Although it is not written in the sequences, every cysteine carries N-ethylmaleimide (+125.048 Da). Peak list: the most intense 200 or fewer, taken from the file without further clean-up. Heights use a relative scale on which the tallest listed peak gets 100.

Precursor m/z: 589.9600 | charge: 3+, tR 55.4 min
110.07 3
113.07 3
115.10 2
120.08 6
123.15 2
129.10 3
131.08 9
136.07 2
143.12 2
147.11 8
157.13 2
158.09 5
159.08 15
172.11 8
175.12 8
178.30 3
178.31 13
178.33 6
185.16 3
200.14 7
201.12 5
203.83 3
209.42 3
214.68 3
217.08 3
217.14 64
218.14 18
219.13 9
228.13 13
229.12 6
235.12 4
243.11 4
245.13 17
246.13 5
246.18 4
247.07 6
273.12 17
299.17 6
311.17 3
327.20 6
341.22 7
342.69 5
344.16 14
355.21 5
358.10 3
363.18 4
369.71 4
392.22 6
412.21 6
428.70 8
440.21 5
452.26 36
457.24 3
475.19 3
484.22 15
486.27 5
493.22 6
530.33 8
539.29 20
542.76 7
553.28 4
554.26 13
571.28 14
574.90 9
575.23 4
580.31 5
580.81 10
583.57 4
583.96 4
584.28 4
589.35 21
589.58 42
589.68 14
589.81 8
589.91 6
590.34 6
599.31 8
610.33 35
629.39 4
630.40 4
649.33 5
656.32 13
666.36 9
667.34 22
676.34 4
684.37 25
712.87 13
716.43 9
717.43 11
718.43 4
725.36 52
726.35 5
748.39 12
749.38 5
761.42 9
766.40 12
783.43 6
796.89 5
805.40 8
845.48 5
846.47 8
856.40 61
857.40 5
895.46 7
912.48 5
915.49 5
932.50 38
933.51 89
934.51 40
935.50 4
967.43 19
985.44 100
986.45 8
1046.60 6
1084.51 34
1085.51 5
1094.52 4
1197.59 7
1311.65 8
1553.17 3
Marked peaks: y1 +K at 147.11, y3 +HA at 355.21, y4 +P at 452.26, y5 +S at 539.29, y6 +A at 610.33, y7 +D at 725.36, y7²⁺ at 363.18, y8 +M at 856.40, y8²⁺ at 428.70, y9 +E at 985.44, y9²⁺ at 493.22, y10 +V at 1084.51, y10²⁺ at 542.76, y11 +L at 1197.59, y11²⁺ at 599.31, y12 +N at 1311.65, y12²⁺ at 656.32, y13²⁺ +L at 712.87, y14²⁺ +A at 748.39, y15²⁺ +N at 805.40, b2 +TG at 159.08, b3 +N at 273.12, b4 +A at 344.16, b5 +L at 457.24, b6 +N at 571.28, b7 +L at 684.37, b8 +V at 783.43, b9 +E at 912.48, y1-H2O at 129.10, y2-H2O at 200.14, y2-NH3 at 201.12, y9-H2O at 967.43, y9-H2O²⁺ at 484.22, y15-NH3²⁺ at 796.89, b5-NH3 at 440.21, b6-H2O at 553.28, b6-NH3 at 554.26, b7-H2O at 666.36, b7-NH3 at 667.34, b8-NH3 at 766.40, b9-NH3 at 895.46, a2 at 131.08, prec-H2O³⁺ at 583.96, prec-NH3³⁺ at 584.28, int. LN at 228.13, int. VE at 229.12, int. PH at 235.12, int. GNA at 243.11, int. MD at 247.07, int. NAL at 299.17, int. NLV at 327.20, int. LNL at 341.22, int. VEMD at 475.19, immonium H at 110.07, y8 M+1 at 857.40, y10 M+1 at 1085.51
Match: TGNALNLVEMDASPHAK
Estimated probability: 0.99
Modifications: none
Formula: C74H122N22O26S
Backbone bonds with an ion: 14 of 16
From protein: Proteophosphoglycan ppg4 (FGENESH: predicted gene_1.732, A0A0K3CCI4)
Location: 327-343
Precursor neutral mass: 1766.858 Da

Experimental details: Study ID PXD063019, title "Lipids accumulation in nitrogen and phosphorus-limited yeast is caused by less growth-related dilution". Species in the dataset: Yarrowia lipolytica and Rhodotorula toruloides. Protease: trypsin. How were the ions fragmented? By HCD.